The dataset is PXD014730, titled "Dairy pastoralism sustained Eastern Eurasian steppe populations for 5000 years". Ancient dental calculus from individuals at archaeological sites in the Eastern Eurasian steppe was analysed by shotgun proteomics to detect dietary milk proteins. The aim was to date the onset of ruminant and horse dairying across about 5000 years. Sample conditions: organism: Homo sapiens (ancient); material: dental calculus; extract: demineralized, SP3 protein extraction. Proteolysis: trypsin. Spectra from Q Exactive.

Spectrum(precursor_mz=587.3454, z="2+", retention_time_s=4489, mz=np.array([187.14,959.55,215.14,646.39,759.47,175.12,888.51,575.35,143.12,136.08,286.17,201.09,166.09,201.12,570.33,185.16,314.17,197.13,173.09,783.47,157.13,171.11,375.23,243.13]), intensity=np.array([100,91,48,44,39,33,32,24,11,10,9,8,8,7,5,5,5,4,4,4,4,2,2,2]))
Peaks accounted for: {"175.12": "y1", "375.23": "y3", "575.35": "y5", "646.39": "y6", "759.47": "y7", "888.51": "y8", "959.55": "y9", "215.14": "b2", "286.17": "b3", "197.13": "b2-H2O", "187.14": "a2", "173.09": "internal AE-CO", "201.09": "internal AE", "201.12": "internal SI", "243.13": "internal EL", "314.17": "internal LAE"}
Top candidate: TLAELASIVTR
Conf.: 0.99
Molecular formula: C51H92N14O17
Backbone bonds with an ion: 7 of 10
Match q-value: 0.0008